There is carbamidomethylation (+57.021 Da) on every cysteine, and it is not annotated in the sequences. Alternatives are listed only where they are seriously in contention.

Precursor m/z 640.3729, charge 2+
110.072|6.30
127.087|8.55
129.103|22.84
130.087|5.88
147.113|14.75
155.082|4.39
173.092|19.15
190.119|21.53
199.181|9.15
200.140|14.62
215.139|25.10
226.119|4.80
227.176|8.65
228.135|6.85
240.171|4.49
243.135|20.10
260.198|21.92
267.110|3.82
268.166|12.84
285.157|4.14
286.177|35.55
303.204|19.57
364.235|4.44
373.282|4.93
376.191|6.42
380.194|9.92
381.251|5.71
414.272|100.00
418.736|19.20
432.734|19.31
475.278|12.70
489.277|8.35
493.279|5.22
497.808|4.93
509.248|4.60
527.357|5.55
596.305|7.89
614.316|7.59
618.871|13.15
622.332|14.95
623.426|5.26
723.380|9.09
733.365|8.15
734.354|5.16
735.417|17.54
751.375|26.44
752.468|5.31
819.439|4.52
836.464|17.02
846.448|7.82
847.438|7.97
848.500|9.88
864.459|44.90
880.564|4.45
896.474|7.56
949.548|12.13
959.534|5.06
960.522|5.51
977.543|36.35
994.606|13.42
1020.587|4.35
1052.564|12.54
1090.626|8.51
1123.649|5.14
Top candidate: no confident match

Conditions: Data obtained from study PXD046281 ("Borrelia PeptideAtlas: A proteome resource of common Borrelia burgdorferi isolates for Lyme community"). Organism of origin: Borreliella burgdorferi. The sample: run type: fraction series; strain: B31-5A4; extract: total proteome, high pH reversed-phase fractionation; fraction: fraction 12.